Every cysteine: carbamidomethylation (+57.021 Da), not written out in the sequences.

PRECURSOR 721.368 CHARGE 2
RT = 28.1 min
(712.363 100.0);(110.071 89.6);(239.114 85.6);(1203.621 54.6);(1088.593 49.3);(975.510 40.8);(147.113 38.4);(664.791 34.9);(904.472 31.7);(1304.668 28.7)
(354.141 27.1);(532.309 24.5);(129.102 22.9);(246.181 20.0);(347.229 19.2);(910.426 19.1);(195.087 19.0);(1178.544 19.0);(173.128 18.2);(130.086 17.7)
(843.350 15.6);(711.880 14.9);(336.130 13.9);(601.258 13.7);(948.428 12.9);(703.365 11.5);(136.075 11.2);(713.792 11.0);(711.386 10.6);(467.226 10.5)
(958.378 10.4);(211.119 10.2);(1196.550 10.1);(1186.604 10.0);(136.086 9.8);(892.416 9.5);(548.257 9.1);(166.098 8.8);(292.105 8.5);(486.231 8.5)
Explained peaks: 147.113 y1, 246.181 y2, 347.229 y3, 532.309 y5, 904.472 y9, 975.510 y10, 1088.593 y11, 1203.621 y12, 1304.668 y13, 239.114 b2, 354.141 b3, 467.226 b4, 910.426 b9, 548.257 b11++, 1196.550 b12, 129.102 y1-H2O, 130.086 y1-NH3, 1186.604 y12-NH3, 336.130 b3-H2O, 892.416 b9-H2O, 1178.544 b12-H2O, 211.119 a2, 712.363 p-H2O++, 110.071 Imm-H
Assignment: HTN(+0.98)LAGSIDNATVK
Posterior probability: 0.99
Explained intensity: 78%
Observed mass: 1440.721 Da
Order not shown by the fragments: G6-D9, N10-A11

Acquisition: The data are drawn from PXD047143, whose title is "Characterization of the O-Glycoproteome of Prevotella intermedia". The sample was taken from Prevotella intermedia ATCC 25611 = DSM 20706. Sample conditions: strain: ATCC 25611. For digestion, trypsin was used. Mass spectrometer: Orbitrap Fusion Lumos.